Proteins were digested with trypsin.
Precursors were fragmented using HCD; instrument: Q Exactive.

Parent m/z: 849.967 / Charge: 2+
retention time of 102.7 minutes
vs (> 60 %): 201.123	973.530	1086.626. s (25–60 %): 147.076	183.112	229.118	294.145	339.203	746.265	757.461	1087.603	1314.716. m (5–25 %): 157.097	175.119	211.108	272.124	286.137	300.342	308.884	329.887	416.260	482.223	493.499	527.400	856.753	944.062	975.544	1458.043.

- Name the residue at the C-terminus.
  Arginine, symbol R.

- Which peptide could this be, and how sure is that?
  EVGVDIISEIVEQIR
Probability correct: 0.99

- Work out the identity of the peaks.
  y9 1086.626, y8 973.530, a2 201.123, y11 1314.716, y6 757.461, b2 229.118, internal-GVD 272.124, b3 286.137, y1 175.119, b5-H2O 482.223, y3 416.260, b2-H2O 211.108, internal-VG 157.097

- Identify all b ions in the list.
  b2 and b3.